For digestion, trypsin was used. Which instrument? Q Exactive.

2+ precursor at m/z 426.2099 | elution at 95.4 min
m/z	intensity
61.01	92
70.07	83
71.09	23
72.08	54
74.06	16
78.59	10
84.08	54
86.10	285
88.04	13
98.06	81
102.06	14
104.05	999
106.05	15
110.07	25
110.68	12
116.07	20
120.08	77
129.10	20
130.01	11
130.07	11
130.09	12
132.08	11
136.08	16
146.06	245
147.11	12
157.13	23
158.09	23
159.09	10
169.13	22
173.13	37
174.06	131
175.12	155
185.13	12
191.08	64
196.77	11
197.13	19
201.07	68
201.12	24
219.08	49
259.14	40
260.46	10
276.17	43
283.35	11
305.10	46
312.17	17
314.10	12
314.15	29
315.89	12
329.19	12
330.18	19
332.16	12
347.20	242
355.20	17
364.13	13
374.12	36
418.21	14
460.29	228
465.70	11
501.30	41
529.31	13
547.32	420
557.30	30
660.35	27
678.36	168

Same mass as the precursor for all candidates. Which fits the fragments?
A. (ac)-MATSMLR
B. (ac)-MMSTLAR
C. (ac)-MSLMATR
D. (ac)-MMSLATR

D, i.e. (ac)-MMSLATR. Matched b and y fragment ions: 3 for A, 6 for B, 5 for C and 8 for D.

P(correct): 99%
Fragment annotation:
104.05  immonium M
547.32  y5+
86.10  immonium L/I
146.06  a1+
347.20  y3+
460.29  y4+
678.36  y6+
175.12  y1+
174.06  b1+
201.07  internal-MS-H2O
191.08  internal-MS-CO
219.08  internal-MS
305.10  b2+
276.17  y2+
259.14  y2-NH3+
173.13  internal-SL-CO
374.12  b3-H2O+
314.15  internal-MSL-H2O
660.35  y6-H2O+
201.12  internal-SL
158.09  y1-NH3+
157.13  internal-LA-CO
330.18  y3-NH3+
74.06  immonium T
529.31  y5-H2O+
364.13  a3+
329.19  y3-H2O+
185.13  internal-LA
332.16  internal-MSL